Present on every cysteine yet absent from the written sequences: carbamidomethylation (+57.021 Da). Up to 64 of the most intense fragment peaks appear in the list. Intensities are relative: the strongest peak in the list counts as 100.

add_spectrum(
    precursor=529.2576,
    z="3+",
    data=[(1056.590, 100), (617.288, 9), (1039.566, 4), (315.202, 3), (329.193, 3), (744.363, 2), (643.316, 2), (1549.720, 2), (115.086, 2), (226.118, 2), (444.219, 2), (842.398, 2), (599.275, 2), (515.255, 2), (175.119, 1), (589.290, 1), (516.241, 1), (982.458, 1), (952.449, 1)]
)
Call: RTEETPQTGAAN[Deamidated]GPR
Posterior probability: 0.99
Elemental formula: C63H104N22O26 | Calculated mass: 1584.7492 Da | Bonds covered: 8 of 14 | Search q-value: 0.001 | Measured neutral mass: 1584.751 Da
Peak assignments:
y1: 175.119
y3: 329.193
y4: 444.219
y5: 515.255
y7: 643.316
y8: 744.363
b4: 516.241
b5: 617.288
b7: 842.398
y10-NH3: 952.449
b5-H2O: 599.275
b9-H2O: 982.458
a5: 589.290

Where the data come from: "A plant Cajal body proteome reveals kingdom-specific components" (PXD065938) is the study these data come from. The analysed material came from Nicotiana benthamiana. Experimental condition: material: leaf nuclear fractions and isolated Cajal bodies; extract: fluorescence-activated sorted nuclei and particles, crosslink reversed; method: label-free, Orbitrap Exploris 480, top20 HCD; pooled peak list. Digestion: trypsin. Processing: isotope clusters collapsed and converted to charge 1; other peaks left as measured.